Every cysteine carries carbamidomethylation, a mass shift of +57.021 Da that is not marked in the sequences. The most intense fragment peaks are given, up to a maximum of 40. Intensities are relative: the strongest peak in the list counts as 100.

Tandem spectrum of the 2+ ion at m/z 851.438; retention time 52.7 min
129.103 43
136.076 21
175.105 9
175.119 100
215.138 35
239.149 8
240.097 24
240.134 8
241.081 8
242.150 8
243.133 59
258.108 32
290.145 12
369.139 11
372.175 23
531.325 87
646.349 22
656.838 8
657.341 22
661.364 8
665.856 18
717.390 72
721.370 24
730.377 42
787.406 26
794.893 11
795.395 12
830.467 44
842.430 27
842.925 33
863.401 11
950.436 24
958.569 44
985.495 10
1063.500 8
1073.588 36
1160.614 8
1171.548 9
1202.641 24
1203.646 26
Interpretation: LEEQEDKLADLKDR - 99%
Molecular formula: C71H120N20O28
Calculated mass: 1700.8581 Da
Explained intensity: 81%
Species: Nematostella vectensis
Neutral mass: 1700.861 Da
Residues whose order the peaks leave open: L11-K12
Interpreted peaks: y1 175.119, a2 215.138, EQ-H2O internal 240.097, b2 243.133, EQ internal 258.108, y2 290.145, b3 372.175, y4 531.325, y5 646.349, y11-H2O++ 656.838, y11-NH3++ 657.341, y11++ 665.856, y6 717.390, y12-H2O++ 721.370, y12++ 730.377, y13++ 794.893, y13++ isotope 795.395, y7 830.467, parent-H2O++ 842.430, parent-NH3++ 842.925, y8 958.569, b8 985.495, y9 1073.588, b10 1171.548, y10 1202.641, y10 isotope 1203.646

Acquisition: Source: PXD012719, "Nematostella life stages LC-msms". Organism(s): Nematostella vectensis. Digestion was done with trypsin. Fragment spectra were generated by HCD and measured on Q Exactive.